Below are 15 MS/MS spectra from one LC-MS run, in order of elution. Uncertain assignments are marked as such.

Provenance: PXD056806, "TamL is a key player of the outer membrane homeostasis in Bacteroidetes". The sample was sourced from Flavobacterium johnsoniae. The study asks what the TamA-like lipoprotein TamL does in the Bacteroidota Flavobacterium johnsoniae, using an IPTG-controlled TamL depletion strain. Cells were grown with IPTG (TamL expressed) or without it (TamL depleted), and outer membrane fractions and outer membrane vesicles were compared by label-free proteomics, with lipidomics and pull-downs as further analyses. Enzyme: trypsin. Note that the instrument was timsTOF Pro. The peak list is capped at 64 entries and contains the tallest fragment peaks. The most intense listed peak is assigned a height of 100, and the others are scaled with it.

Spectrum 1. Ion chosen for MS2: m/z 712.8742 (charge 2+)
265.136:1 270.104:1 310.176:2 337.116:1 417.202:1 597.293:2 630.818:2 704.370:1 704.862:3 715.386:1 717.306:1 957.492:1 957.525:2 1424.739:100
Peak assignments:
310.176	y2 +YK
597.293	y5 +ESA
715.386	b6
957.492	b8 +IE
630.818	b11-H2O++
704.370	p-NH3++
1424.739	p
Possible sequences: {"RKVDESIESAYK": "high, 90%"}
Mods: none
Formula: C61H101N17O22
Explained intensity: 92%
Bond coverage: 4 of 11
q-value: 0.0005

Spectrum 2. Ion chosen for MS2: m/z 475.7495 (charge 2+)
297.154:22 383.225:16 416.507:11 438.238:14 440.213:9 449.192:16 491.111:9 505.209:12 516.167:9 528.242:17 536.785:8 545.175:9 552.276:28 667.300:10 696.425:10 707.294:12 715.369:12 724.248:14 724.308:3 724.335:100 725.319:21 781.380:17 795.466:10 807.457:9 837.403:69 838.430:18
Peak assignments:
438.238	y3 +QYK
552.276	y4 +N
667.300	y5 +D
724.335	y6 +G
837.403	y7 +L
707.294	y6-NH3
Possible sequences: {"LLGDNQYK": "very high, 99%"}
Mods: none
Formula: C42H67N11O14
Explained intensity: 48%
Bond coverage: 5 of 7
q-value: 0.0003

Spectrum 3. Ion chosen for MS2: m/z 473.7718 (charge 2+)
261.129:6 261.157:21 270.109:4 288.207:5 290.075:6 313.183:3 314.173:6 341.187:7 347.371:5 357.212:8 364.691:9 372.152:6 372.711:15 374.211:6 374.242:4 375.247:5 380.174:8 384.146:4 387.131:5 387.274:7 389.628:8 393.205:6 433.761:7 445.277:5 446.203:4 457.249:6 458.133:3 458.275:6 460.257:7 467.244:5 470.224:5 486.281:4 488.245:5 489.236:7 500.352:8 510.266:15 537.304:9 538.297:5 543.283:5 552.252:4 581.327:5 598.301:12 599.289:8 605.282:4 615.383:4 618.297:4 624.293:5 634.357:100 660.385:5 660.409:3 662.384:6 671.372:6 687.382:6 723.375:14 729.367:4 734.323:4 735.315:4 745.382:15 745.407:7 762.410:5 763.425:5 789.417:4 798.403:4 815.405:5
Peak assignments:
261.157	y2 +NK
374.242	y3 +L
537.304	y4 +Y
634.357	y5 +P
762.410	y6 +Q
313.183	b3 +ALQ
357.212	y3-NH3
745.382	y6-NH3
374.211	internal-PYL
Possible sequences: {"ALQPYLNK": "very high, 99%"}
Mods: none
Formula: C44H71N11O12
Explained intensity: 34%
Bond coverage: 5 of 7
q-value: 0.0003

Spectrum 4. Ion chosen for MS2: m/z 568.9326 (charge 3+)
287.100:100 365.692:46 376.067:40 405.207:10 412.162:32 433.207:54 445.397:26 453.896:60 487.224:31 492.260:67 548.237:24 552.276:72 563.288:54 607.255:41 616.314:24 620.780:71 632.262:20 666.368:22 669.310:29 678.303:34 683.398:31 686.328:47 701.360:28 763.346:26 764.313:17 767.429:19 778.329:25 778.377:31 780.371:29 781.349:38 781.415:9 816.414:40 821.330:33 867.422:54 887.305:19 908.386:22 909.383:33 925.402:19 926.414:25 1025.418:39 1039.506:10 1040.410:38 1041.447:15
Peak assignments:
781.349	y7
925.402	y9 +SG
1040.410	y10 +D
405.207	b3 +FKE
552.276	b4 +F
867.422	b7 +IDS
763.346	y7-H2O
764.313	y7-NH3
821.330	y8-NH3
908.386	y9-NH3
Possible sequences: {"FKEFIDSGNDFSGNK": "high, 90%"}
Mods: none
Formula: C76H109N19O26
Explained intensity: 22%
Bond coverage: 6 of 14
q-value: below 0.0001

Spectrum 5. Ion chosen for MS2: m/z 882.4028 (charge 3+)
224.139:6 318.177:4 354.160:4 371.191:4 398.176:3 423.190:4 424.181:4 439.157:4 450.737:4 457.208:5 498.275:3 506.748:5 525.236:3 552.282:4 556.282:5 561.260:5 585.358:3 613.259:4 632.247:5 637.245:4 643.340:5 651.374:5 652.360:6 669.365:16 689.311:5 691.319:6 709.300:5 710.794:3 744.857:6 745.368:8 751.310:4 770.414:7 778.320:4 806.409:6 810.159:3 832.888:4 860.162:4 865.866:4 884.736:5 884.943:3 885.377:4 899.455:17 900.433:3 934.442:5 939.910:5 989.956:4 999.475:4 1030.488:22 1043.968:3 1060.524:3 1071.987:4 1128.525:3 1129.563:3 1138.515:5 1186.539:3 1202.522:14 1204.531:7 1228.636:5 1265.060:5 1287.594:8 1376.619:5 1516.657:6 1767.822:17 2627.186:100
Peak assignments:
669.365	y6
770.414	y7 +T
899.455	y8 +E
1030.488	y9 +M
1129.563	y10 +V
1228.636	y11 +V
934.442	y17++
1202.522	y21++
371.191	b3 +QLE
778.320	b6 +DYE
1516.657	b13
506.748	y9-H2O++
556.282	y10-H2O++
832.888	y15-NH3++
989.956	y18-H2O++
1071.987	y19-NH3++
224.139	b2-H2O
354.160	b3-NH3
632.247	b5-NH3
Possible sequences: {"QLEDYEADHGC[Carbamidomethyl]VVVMETQTGHVK": "high, 90%"}
Mods: carbamidomethylation on C11
Formula: C111H173N31O40S2
Explained intensity: 31%
Bond coverage: 9 of 22
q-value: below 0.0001

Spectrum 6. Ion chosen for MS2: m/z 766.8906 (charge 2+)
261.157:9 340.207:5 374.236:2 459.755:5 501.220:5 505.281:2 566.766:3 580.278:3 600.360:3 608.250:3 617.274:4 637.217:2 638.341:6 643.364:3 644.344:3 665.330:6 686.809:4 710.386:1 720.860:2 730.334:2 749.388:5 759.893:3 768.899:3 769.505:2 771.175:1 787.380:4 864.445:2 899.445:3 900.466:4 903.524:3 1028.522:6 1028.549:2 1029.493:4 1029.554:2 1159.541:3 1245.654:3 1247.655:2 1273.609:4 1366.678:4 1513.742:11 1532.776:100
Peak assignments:
261.157	y2 +NK
374.236	y3 +I
505.281	y4 +M
903.524	y7 +RIE
899.445	b8
1159.541	b10 +EM
580.278	b10++
1532.776	p
Possible sequences: {"DEGQSIRIEMINK": "high, 90%"}
Mods: none
Formula: C63H109N19O23S
Explained intensity: 51%
Bond coverage: 5 of 12
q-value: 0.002

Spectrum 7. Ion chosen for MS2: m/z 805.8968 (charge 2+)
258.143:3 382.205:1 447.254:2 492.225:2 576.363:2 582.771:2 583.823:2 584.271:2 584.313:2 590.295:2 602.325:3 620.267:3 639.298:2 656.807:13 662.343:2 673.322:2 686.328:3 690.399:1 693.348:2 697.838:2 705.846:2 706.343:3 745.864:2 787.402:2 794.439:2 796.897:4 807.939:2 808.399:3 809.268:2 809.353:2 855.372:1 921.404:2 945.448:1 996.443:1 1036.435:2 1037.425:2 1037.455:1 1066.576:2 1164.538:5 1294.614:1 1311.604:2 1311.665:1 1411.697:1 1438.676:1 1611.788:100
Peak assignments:
492.225	y4
921.404	y8
1036.435	y9 +D
1164.538	y10 +K
582.771	y10++
1311.604	y11 +F
705.846	y12++ +V
447.254	b4
787.402	b7-H2O
796.897	p-H2O++
706.343	y12++ 13C
Possible sequences: {"SIVFKDDNSLGMER": "high, 90%"}
Mods: none
Formula: C68H111N19O24S
Explained intensity: 14%
Bond coverage: 6 of 13
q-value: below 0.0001

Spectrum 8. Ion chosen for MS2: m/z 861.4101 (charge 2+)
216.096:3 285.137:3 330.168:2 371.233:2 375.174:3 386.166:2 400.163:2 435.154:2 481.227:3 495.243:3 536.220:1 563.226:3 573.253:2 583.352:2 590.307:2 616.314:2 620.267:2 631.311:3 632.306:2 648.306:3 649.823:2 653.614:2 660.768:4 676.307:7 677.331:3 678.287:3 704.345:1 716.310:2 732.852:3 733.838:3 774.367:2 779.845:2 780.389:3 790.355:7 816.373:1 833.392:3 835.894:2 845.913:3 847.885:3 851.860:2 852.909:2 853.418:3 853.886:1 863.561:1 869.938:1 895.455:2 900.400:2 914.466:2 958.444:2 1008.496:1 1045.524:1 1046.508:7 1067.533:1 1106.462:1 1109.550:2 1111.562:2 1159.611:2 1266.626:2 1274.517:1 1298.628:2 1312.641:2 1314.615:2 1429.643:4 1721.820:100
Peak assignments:
590.307	y5
704.345	y6 +N
833.392	y7 +E
1046.508	y9 +NV
1159.611	y10 +I
563.226	b4
676.307	b5 +I
790.355	b6 +N
371.233	y3-NH3
816.373	y7-NH3
914.466	y8-H2O
1429.643	b12-H2O
779.845	b13-NH3++
852.909	p-NH3++
853.418	p-NH3++ 13C
Possible sequences: {"YDFHINVENSDLQK": "high, 90%"}
Mods: none
Formula: C76H112N20O26
Explained intensity: 19%
Bond coverage: 6 of 13
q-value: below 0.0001

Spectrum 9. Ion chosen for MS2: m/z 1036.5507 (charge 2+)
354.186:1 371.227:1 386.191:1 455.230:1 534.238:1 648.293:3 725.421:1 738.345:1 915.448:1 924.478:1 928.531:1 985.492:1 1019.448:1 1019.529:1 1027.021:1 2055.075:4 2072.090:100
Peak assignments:
648.293	y6
725.421	b6
2072.090	p
Possible sequences: {"IIQQEISLIEKENSENGK": "low, 60%", "none of these": "low, 40%"}

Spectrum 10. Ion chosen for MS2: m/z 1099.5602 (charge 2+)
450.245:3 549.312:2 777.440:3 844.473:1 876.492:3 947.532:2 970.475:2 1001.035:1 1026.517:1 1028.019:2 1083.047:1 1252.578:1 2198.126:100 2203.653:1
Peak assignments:
844.473	y7
450.245	b4
549.312	b5 +V
777.440	b7 +DI
876.492	b8 +V
947.532	b9 +A
1026.517	b18++
2198.126	p
Possible sequences: {"AQHLVDIVAYEDVYHNAIK": "high, 90%"}
Mods: none
Formula: C100H152N26O30
Explained intensity: 93%
Bond coverage: 7 of 18
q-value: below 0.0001

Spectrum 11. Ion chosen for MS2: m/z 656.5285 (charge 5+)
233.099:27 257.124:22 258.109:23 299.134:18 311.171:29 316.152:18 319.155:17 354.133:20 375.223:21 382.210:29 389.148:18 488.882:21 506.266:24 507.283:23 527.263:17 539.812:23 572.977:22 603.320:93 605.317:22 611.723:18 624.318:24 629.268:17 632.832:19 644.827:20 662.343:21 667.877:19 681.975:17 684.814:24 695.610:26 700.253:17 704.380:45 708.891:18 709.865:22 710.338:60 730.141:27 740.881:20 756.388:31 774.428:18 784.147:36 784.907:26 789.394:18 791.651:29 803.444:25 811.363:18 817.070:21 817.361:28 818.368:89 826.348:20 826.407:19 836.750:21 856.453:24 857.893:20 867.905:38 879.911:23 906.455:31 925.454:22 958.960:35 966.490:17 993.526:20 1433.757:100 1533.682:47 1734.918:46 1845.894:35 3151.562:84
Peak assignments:
375.223	y3 +IDK
506.266	y4 +M
603.320	y5 +P
906.455	y8 +TTT
817.361	y14++
1845.894	y16 +IV
958.960	y17++ +A
258.109	b3 +GAE
389.148	b4 +M
710.338	b7 +IAH
811.363	b8 +T
1433.757	b14
857.893	y15-H2O++
311.171	internal-PNV
316.152	internal-VTD
382.210	internal-PNVA
Possible sequences: {"GAEMIAHTIKPNVAIVTDVC[Carbamidomethyl]HDTTTPMIDK": "high, 90%"}
Mods: carbamidomethylation on C20
Formula: C140H232N38O46S3
Explained intensity: 32%
Bond coverage: 11 of 29
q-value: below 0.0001

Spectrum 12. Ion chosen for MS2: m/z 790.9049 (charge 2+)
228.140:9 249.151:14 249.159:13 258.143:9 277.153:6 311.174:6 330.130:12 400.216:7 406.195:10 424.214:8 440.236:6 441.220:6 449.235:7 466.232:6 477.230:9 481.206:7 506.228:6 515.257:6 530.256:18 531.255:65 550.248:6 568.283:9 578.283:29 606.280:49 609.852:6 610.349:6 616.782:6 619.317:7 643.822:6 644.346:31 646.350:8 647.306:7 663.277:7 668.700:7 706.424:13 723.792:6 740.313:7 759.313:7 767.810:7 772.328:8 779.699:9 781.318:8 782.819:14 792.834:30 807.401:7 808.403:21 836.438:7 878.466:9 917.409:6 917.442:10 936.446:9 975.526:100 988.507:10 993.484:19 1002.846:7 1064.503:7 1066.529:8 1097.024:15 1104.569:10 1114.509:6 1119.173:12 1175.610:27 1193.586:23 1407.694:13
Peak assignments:
706.424	y6
878.466	y8 +GD
975.526	y9 +P
1104.569	y10 +E
1175.610	y11 +A
277.153	b2 +YI
406.195	b3 +E
477.230	b4 +A
606.280	b5 +E
643.822	y12-H2O++
249.159	a2
578.283	a5
330.130	internal-EAE
Possible sequences: {"YIEAEPGDFITVAR": "high, 90%"}
Mods: none
Formula: C72H109N17O23
Explained intensity: 35%
Bond coverage: 6 of 13
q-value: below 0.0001

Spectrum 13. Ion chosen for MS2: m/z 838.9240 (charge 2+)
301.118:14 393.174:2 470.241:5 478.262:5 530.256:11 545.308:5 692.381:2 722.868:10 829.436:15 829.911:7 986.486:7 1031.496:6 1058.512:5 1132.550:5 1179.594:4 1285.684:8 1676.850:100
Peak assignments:
545.308	y5
692.381	y6 +F
829.436	y7 +H
1058.512	y9 +ND
393.174	b4
1132.550	b10
1676.850	p
Possible sequences: {"FSTGLLNDHFELAGR": "high, 90%"}
Mods: none
Formula: C75H113N21O23
Explained intensity: 63%
Bond coverage: 5 of 14
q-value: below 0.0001

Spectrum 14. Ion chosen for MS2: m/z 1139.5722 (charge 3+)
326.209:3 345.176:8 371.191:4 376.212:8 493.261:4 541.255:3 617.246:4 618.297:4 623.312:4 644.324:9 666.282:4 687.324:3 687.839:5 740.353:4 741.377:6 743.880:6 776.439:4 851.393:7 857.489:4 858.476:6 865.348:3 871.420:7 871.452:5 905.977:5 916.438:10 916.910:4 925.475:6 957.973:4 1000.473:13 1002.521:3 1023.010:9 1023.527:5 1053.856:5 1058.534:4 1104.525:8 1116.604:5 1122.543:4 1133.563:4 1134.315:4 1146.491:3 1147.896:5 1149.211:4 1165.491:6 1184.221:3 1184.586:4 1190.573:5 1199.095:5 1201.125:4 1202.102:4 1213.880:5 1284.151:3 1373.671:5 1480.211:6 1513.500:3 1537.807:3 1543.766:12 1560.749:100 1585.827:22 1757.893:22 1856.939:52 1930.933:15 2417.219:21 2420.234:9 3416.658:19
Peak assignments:
618.297	y13++
1560.749	y16 +PID
916.438	y19++ +DGV
1930.933	y20 +V
2417.219	y24
1480.211	y29++
1053.856	y31+++ +SI
345.176	b4
644.324	b7 +IGE
1000.473	b10 +NNQ
1373.671	b13 +PLY
1585.827	b15 +IV
1856.939	b18 +DGV
1104.525	y12-NH3
740.353	b8-H2O
1133.563	p-H2O+++
371.191	internal-VDGV
Possible sequences: {"GISSIGENNQPLYIVDGVPIDNTGLSNDSAAASK": "high, 90%"}
Mods: none
Formula: C145H234N40O55
Explained intensity: 53%
Bond coverage: 10 of 33
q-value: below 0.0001

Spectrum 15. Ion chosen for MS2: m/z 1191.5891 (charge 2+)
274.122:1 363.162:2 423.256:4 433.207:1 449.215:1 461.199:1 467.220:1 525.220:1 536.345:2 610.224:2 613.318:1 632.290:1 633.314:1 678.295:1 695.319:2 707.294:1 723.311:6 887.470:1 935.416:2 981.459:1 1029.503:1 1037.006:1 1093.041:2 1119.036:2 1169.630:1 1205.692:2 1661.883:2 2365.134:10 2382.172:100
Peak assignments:
423.256	y3 +IYK
536.345	y4 +I
1205.692	y11
363.162	b3 +AQY
610.224	b5 +SC[Carbamidomethyl]
723.311	b6 +L
695.319	a6
Possible sequences: {"AQYSC[Carbamidomethyl]LPNNEGGIVDDLIIYK": "high, 90%"}
Mods: carbamidomethylation on C5
Formula: C105H164N26O35S
Explained intensity: 13%
Bond coverage: 6 of 20
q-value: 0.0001